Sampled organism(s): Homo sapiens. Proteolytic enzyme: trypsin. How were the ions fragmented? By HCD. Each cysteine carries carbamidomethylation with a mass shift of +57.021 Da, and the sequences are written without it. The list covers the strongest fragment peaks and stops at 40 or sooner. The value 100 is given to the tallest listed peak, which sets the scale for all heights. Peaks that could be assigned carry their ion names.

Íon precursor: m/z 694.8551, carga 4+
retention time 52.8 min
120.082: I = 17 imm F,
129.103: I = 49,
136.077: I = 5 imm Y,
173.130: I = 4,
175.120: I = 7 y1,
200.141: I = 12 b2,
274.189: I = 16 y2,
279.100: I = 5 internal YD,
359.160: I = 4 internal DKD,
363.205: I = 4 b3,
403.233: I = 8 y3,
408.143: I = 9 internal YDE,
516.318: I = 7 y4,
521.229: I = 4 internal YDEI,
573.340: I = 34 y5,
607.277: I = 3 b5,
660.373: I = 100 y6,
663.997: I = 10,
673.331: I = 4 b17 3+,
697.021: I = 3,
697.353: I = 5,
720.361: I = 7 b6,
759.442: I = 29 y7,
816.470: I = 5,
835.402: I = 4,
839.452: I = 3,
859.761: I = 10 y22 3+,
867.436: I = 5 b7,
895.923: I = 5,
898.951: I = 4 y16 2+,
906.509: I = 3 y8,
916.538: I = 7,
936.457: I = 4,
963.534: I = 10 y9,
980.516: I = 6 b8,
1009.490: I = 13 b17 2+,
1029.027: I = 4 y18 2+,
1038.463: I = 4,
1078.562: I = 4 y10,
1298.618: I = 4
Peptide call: AKYDEIFLKTDKDMDGFVSGLEVR
Probability correct: 0.99
Modifications: none
Molecular formula: C124H194N30O40S
Error: +4.4 ppm
Residues the ladder does not order: A1-K2, D4-E5, K9-M14